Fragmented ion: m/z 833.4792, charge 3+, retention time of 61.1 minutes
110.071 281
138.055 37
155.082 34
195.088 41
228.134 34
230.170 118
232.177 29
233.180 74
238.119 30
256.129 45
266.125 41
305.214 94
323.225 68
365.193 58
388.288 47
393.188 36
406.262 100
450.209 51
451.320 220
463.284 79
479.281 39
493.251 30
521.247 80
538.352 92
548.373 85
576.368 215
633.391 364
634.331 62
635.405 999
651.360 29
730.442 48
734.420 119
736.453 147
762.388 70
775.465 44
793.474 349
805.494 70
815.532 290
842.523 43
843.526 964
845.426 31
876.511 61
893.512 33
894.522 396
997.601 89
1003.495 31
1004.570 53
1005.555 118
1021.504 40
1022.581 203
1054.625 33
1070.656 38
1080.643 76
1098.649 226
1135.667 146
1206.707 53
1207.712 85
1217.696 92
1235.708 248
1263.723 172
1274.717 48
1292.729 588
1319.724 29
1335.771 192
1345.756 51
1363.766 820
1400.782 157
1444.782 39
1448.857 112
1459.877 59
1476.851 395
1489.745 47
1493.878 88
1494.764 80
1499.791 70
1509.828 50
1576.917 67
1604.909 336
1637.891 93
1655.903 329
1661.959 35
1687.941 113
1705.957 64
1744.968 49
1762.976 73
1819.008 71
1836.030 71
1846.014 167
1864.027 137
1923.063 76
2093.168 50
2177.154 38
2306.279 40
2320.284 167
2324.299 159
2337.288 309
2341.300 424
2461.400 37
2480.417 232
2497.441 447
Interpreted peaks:
451.32 → y1
538.35 → y2
635.41 → y3
736.45 → y4
793.47 → y5
894.52 → y6
1022.58 → y7
1135.67 → y8
1206.71 → y9
1263.72 → y10
1400.78 → y11
1655.90 → y14
1923.06 → y17
2093.17 → y19
406.26 → b1
463.28 → b2
576.37 → b3
633.39 → b4
730.44 → b5
843.53 → b6
997.60 → b8
1098.65 → b9
1235.71 → b10
1292.73 → b11
1363.77 → b12
1476.85 → b13
1604.91 → b14
1705.96 → b15
1762.98 → b16
1864.03 → b17
775.47 → y5-H2O
876.51 → y6-H2O
1004.57 → y7-H2O
1005.56 → y7-NH3
1637.89 → y14-H2O
1080.64 → b9-H2O
1217.70 → b10-H2O
1274.72 → b11-H2O
1345.76 → b12-H2O
1687.94 → b15-H2O
1744.97 → b16-H2O
1846.01 → b17-H2O
548.37 → a3
815.53 → a6
1070.66 → a9
1207.71 → a10
1335.77 → a12
1448.86 → a13
1576.92 → a14
1836.03 → a17
155.08 → int(GP)
195.09 → int(HG)
228.13 → int(GLG)
238.12 → int(PGT-H2O)
256.13 → int(PGT)
266.13 → int(HGA)
393.19 → int(PGTH)
450.21 → int(PGTHG)
521.25 → int(PGTHGA)
110.07 → imm(H)
305.21 → tag ion
Leading candidate: [TMTpro]-TGLGPLPGTHGALQTGTPSK[TMTpro] (firm, 99%)
Modifications: a TMTpro tag on the N-terminus and a TMTpro tag on K20 | Chemical formula: C98[13C]14H186N26[15N]4O33 | Theoretical neutral mass: 2497.4150 Da | Mass error: +0.3 ppm | Explained intensity: 76% | Taxon: Rattus norvegicus

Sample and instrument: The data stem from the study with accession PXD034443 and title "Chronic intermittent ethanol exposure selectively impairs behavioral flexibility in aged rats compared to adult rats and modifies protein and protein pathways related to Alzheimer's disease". The specimen is from Rattus norvegicus. Recorded for this sample: material: hippocampus; time: young adult (8 weeks old at start); tmt mix: ethanol gavage and water gavage rats; fraction: 12. For digestion, trypsin was used. The measurements were made on Q Exactive HF.